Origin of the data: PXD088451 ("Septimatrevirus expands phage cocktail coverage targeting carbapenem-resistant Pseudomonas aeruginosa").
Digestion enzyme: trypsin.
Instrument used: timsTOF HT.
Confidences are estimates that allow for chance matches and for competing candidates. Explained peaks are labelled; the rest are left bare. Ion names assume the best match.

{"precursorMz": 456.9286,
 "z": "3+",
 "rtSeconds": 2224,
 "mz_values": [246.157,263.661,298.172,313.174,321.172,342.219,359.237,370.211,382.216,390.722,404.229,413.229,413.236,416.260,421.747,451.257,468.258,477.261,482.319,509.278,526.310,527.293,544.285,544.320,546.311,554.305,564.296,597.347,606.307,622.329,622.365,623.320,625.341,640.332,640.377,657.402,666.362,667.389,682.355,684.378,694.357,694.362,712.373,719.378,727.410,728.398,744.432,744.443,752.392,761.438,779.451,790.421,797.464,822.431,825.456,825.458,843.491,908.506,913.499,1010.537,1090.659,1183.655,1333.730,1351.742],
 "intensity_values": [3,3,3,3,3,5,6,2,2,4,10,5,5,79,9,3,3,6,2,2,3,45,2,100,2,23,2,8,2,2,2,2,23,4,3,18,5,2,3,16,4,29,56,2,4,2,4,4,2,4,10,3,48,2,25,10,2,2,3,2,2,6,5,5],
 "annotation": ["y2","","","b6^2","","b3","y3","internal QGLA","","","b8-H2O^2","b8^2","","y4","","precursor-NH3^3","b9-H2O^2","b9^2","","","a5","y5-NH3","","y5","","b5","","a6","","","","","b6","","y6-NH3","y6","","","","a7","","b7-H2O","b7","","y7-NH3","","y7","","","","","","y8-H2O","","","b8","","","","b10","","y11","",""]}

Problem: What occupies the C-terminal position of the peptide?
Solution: Arginine, symbol R.

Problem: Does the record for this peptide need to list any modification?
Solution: No reportable modification.

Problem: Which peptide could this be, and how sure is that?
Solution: GKRPDASLQGLAR
Match probability: 0.99

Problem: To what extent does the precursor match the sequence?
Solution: +0.5 ppm, based on a calculated m/z of 456.9284.

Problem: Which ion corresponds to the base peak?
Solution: You are looking at y5 at m/z 544.320, which corresponds to the last 5 residues (QGLAR), charge 1+.

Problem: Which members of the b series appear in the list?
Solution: b3, b5, b6, b7, b8, b9 and b10.

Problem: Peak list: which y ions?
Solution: y2, y3, y4, y5, y6, y7 and y11.